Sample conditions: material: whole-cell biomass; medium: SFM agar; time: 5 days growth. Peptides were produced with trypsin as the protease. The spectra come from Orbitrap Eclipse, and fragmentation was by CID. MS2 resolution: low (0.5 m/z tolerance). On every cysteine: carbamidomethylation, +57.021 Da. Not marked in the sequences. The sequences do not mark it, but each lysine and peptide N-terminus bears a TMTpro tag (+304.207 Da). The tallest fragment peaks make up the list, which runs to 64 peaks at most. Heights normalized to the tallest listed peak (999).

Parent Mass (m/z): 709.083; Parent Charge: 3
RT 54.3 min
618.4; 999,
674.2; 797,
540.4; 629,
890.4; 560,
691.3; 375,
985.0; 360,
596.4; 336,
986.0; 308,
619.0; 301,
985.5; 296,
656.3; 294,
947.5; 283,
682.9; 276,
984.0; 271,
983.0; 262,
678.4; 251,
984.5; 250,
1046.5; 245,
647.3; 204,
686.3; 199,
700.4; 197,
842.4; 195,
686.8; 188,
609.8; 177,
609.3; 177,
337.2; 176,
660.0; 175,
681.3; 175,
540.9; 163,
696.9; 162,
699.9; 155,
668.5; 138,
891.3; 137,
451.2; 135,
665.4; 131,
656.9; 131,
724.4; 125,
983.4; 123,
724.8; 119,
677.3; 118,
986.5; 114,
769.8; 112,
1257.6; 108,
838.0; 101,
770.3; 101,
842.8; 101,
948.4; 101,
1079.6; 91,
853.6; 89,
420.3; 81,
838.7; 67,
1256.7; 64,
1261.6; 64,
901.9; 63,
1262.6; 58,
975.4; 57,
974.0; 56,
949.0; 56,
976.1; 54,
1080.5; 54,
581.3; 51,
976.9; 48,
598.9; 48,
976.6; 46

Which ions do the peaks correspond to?
1079.6 y4; 540.4 y4²⁺; 618.4 y6²⁺ +GV; 724.4 y8²⁺ +PD; 853.6 y10²⁺ +EE; 420.3 b1 +D; 678.4 b3 +EE; 890.4 b5 +PD; 947.5 b6 +G; 1046.5 b7 +V; 838.0 b10²⁺ +PVK; 451.2 y1 or y7³⁺; 891.3 b5 M+1; 948.4 b6 M+1; 1080.5 y4 M+1

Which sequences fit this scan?
DEEPDGVPVKK 99%

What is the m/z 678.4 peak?
Assignment for m/z 678.4: b3, i.e. the first 3 residues (DEE), charge 1+.

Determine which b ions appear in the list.
b1, b3, b5, b6, b7 and b10.

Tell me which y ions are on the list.
y4, y6, y8 and y10.

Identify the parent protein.
Ribosome hibernation promoting factor (hpf, A0A291Q904), residues 133 to 143.